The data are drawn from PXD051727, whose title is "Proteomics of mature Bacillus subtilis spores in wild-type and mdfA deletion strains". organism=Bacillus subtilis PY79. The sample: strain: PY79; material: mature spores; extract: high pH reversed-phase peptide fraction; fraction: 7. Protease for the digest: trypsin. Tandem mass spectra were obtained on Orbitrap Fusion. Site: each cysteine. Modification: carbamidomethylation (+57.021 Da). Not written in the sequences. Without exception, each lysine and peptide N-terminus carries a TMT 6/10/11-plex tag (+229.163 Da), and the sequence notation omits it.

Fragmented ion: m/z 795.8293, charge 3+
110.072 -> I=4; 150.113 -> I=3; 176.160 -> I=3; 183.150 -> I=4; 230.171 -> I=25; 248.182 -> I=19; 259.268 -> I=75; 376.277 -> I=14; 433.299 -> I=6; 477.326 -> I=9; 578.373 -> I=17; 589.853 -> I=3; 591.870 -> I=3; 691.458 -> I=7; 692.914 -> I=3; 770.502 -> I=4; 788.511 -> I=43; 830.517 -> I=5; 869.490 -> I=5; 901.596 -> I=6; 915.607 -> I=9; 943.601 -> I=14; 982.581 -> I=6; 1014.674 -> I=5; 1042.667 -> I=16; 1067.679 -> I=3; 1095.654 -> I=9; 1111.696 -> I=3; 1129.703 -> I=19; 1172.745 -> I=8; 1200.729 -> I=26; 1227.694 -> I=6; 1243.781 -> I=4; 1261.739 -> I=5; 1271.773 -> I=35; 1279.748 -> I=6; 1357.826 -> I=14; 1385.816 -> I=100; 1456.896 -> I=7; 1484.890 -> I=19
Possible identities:
1. ENKLVSAANVLPLTTK - secure, 99%
Chemical formula: C99[13C]12H192N23[15N]3O30
Calculated mass: 2384.4611 Da
Precursor error: +2.1 ppm
Intensity explained: 72%
Species: Bacillus subtilis
Stretches of unproven order: E1-K3
Fragment matches: {"intact tag": 230.171, "y1": 376.277, "y2": 477.326, "y3": 578.373, "b7-H2O++": 591.870, "y4": 691.458, "y5-H2O": 770.502, "y5": 788.511, "b3": 830.517, "y6": 901.596, "a4": 915.607, "b4": 943.601, "a5": 1014.674, "b5": 1042.667, "b6-H2O": 1111.696, "b6": 1129.703, "a7": 1172.745, "b7": 1200.729, "a8": 1243.781, "b8": 1271.773, "a9": 1357.826, "b9": 1385.816, "a10": 1456.896, "b10": 1484.890}